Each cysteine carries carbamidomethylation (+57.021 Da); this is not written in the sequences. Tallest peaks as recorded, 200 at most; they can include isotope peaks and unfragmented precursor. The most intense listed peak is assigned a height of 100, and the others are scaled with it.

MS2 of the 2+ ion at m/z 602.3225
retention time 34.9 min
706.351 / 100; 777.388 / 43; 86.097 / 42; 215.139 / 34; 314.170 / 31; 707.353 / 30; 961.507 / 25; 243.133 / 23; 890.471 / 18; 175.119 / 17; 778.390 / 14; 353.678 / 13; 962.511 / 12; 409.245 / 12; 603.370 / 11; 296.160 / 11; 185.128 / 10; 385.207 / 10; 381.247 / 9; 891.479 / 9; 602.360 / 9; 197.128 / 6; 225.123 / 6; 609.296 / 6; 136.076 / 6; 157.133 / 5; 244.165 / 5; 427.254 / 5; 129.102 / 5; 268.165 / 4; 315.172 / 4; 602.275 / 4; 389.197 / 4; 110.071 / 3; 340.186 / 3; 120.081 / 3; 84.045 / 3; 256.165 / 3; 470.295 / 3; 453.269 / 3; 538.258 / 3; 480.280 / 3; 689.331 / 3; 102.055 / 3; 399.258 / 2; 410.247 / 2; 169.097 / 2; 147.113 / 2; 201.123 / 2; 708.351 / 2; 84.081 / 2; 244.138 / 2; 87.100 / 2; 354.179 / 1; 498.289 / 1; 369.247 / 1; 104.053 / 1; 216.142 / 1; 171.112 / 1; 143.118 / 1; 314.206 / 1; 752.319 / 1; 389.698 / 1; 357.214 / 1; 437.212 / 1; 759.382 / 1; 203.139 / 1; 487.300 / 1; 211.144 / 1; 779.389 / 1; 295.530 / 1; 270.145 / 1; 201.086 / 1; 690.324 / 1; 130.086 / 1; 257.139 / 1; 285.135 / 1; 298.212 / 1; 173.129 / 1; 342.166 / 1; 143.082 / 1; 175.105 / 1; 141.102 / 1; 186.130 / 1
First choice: ELALAPATFDR 99%
Mods: none
Theoretical neutral mass: 1202.6295 Da
Mass error: +0.8 ppm
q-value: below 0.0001
Order taken from the database: E1-L2, F9-D10
Identified fragments: 706.35: y6 | 777.39: y7 | 86.10: immonium L/I | 215.14: a2 | 314.17: b3 | 707.35: y6 13C | 961.51: y9 | 243.13: b2 | 890.47: y8 | 175.12: y1 | 778.39: y7 13C | 353.68: y6 2+ | 962.51: y9 13C | 409.25: b4-H2O | 296.16: b3-H2O | 185.13: int. LA | 891.48: y8 13C | 225.12: b2-H2O | 609.30: y5 | 157.13: int. LA-CO | 427.25: b4 | 315.17: b3 13C | 389.20: y7 2+ | 120.08: immonium F | 84.05: immonium E-H2O | 256.17: int. ALA | 470.30: a5 | 538.26: y4 | 480.28: b5-H2O | 102.06: a1 | 399.26: a4 | 410.25: b4-H2O 13C | 169.10: int. AP | 708.35: y6 13C2 | 244.14: b2 13C | 87.10: immonium L/I 13C | 354.18: y6 2+ 13C | 498.29: b5 | 369.25: int. LALA | 216.14: a2 13C | 389.70: y7 2+ 13C | 437.21: y3 | 759.38: y7-H2O | 779.39: y7 13C2 | 270.15: int. PAT | 298.21: int. LAL | 141.10: int. AP-CO | 186.13: int. LA 13C

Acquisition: The biological source of the sample is Nezara viridula. The sample: material: salivary glands; sex and stage: mature female; extract: soluble protein extract, trypsin digest. Protein cleavage by trypsin. MS/MS acquired on Q Exactive Plus.